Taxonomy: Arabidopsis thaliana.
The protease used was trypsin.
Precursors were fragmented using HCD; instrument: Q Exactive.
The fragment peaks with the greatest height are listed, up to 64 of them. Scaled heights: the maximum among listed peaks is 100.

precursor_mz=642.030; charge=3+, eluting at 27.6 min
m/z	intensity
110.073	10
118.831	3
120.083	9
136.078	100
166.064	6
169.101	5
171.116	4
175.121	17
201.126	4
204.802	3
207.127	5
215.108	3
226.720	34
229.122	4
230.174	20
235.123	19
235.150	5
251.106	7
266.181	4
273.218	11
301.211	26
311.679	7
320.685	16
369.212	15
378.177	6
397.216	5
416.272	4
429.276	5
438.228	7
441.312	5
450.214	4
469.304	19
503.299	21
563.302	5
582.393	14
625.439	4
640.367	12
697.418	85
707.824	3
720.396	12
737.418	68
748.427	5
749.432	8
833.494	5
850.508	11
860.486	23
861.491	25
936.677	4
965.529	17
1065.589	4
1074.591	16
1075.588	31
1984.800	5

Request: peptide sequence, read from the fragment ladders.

The precursor has m/z 642.030 and charge 3+, which gives a neutral mass of 1923.068 Da.

The y-ion series, read from the C-terminus, with a start of 19.018 (water plus a proton):
y1 175.121: +156.103 = R
y3 416.272: +241.151 = a gap that could be L/I + Q
y4 503.299: +87.027 = S
y5 640.367: +137.068 = H
y6 737.418: +97.051 = P
y7 850.508: +113.090 = L/I
y8 965.529: +115.021 = D
Gap from the last y ion to MH+: 958.55 = a stretch of undetermined residues

Reading the b ions from the N-terminus, with a proton (1.007) as the start:
b1 301.211: +300.204 = A with the terminal +229.16
b3 469.304: +168.093 = a gap that could be A + P
b4 582.393: +113.089 = L/I
b5 697.418: +115.025 = D
b6 860.486: +163.068 = Y
b8 1074.591: +214.105 = a gap that could be D + V

Joining the ladders at b 860.486 and y 965.529: 99.07 = V

Putting the steps together: [+229.1629]-A[gap 168.093]LDYVDLPHS[gap 241.151]R. This is not a full sequence. Each L may be isoleucine.

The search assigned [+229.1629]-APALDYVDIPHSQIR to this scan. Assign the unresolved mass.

- PA: calculated 168.090, observed 168.093
- QI: calculated 241.143, observed 241.151
The peptide's calculated mass is 1923.042 Da.

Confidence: secure, 99%
Matched peaks: 175.121 [y(1)], 416.272 [y(3)], 503.299 [y(4)], 640.367 [y(5)], 320.685 [y(5)++], 737.418 [y(6)], 369.212 [y(6)++], 850.508 [y(7)], 965.529 [y(8)], 301.211 [b(1)], 469.304 [b(3)], 582.393 [b(4)], 697.418 [b(5)], 860.486 [b(6)], 1074.591 [b(8)], 311.679 [y(5)-H2O++], 720.396 [y(6)-NH3], 273.218 [a(1)], 441.312 [a(3)], 169.101 [internal PA], 201.126 [internal LD-CO], 207.127 [internal PH-CO], 215.108 [internal VD], 229.122 [internal LD], 235.123 [internal PH], 378.177 [internal DYV], 397.216 [internal PALD], 450.214 [internal PHSQ], 563.302 [internal PHSQI], 110.073 [immonium H], 136.078 [immonium Y], 230.174 [intact tag], 861.491 [b(6) M+1]